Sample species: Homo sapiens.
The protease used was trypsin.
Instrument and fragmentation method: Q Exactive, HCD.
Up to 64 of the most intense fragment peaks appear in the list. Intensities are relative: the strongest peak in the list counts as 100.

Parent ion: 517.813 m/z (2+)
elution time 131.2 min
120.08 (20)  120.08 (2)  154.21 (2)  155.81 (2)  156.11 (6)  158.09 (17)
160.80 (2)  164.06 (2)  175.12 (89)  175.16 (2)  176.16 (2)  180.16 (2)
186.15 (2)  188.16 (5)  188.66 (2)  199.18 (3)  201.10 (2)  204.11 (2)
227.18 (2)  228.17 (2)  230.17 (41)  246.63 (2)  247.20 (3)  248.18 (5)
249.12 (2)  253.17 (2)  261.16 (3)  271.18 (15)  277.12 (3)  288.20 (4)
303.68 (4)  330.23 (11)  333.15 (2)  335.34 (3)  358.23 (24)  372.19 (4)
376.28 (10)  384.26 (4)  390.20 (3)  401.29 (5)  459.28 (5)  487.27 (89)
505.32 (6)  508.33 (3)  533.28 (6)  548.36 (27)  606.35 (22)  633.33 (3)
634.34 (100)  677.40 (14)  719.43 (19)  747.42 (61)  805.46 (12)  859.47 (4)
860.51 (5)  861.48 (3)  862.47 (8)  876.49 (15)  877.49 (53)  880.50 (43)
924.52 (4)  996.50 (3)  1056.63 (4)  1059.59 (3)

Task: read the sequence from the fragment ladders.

Precursor m/z 517.813, charge 2+, neutral mass 1033.611 Da.

The y series is read from the C-terminus and starts from water plus a proton (19.018):
y1 175.12: +156.10 = R
y2 288.20: +113.08 = L/I
y3 401.29: +113.09 = L/I
y4 548.36: +147.07 = F
y5 677.40: +129.04 = E
What is left from the last y ion to MH+: 357.22 = possibly Q, or A + G, after taking off the terminal +229.16

b ladder, starting at 1.007 for a proton, read from the N-terminus:
b? 358.23: +357.22 = possibly Q, or A + G, after taking off the terminal +229.16
b? 487.27: +129.04 = E
b? 634.34: +147.07 = F
b? 747.42: +113.08 = L/I
b? 860.51: +113.09 = L/I
The gap from the last b ion to the whole peptide (MH+, less water) is 156.10, which corresponds to R

What the steps support is [gap 357.22]EFLLR; they leave the rest open. Any L could be I.

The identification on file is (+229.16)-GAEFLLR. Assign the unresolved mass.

(+229.16)-GA accounts for the 357.22 gap (calc. 357.222).
Peptide mass: 1033.612 Da (calculated).

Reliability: 98%
Explained peaks: {"immonium F": 120.08, "y1-NH3": 158.09, "y1": 175.12, "internal LL-CO": 199.18, "internal LL": 227.18, "tag ion": 230.17, "internal EF-CO": 249.12, "internal FL": 261.16, "y2-NH3": 271.18, "internal EF": 277.12, "y2": 288.20, "a2": 330.23, "b2": 358.23, "internal EFL-H2O": 372.19, "y3-NH3": 384.26, "internal EFL": 390.20, "y3": 401.29, "a3": 459.28, "b3": 487.27, "y4": 548.36, "a4": 606.35, "b4": 634.34, "y5": 677.40, "a5": 719.43, "b5": 747.42, "b6": 860.51}